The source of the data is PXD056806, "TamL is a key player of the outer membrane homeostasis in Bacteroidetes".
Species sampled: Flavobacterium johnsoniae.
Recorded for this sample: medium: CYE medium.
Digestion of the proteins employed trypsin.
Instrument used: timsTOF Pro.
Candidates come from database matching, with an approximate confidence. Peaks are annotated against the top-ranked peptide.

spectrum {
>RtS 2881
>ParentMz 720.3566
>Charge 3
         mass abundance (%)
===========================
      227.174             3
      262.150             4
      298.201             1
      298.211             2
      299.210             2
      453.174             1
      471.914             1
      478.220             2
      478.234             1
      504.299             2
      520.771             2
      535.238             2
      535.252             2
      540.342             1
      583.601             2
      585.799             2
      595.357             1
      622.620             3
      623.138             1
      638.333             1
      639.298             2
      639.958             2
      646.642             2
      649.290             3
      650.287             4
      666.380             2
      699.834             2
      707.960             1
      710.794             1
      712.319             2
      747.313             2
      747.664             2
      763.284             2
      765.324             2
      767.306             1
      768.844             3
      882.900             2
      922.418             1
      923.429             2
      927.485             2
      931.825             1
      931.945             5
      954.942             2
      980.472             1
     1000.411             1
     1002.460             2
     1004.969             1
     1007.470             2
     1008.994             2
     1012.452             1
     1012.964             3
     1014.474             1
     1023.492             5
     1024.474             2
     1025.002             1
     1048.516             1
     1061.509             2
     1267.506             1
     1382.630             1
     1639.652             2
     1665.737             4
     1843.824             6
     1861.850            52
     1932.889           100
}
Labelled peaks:
  262.150 y2
  478.220 y4
  535.252 y5
  649.290 y6
  1267.506 y12
  712.319 y13++
  768.844 y14++
  1665.737 y15
  882.900 y16++
  1861.850 y17
  1932.889 y18
  1023.492 y19++
  227.174 b2
  298.211 b3
  504.299 b9++
  1843.824 y17-H2O
  922.418 y17-H2O++
  1014.474 y19-H2O++
  595.357 int(PVELR)
What it could be:
- LIAPVELRN(+0.98)GTTEDNGTDSR, probability 0.95
Modifications: deamidation on N9; Molecular formula: C88H147N27O36; Calculated monoisotopic mass: 2158.0502 Da; Bonds covered: 13 of 19; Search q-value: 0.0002; From protein: DUF3570 domain-containing protein (SAMN05444388_12510, A0A1M5W928); Location: 179-198; Protein's organism: Flavobacterium johnsoniae; Precursor neutral mass: 2158.048 Da; Order taken from the database: G10-D14, T17-D18, S19-R20